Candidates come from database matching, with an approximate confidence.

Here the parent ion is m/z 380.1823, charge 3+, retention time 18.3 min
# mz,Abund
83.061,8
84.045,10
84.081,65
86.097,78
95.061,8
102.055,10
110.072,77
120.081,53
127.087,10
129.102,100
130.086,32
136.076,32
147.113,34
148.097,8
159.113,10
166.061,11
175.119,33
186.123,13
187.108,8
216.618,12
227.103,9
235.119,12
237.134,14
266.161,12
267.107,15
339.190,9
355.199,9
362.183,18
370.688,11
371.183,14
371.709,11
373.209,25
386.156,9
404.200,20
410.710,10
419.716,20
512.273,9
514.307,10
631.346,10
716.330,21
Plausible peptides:
1. FM(+15.99)KPGGENSR (60%)
Fragment ions: 84.045 -> imm. E-H2O; 84.081 -> imm. K-NH3; 102.055 -> imm. E; 120.081 -> imm. F; 175.119 -> y1; 716.330 -> y7

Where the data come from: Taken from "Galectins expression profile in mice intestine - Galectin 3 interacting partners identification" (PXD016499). organism=Mus musculus. Experimental condition: strain: C57BL/6; material: jejunum enterocytes. Digestion of the proteins employed trypsin. Fragmented by HCD.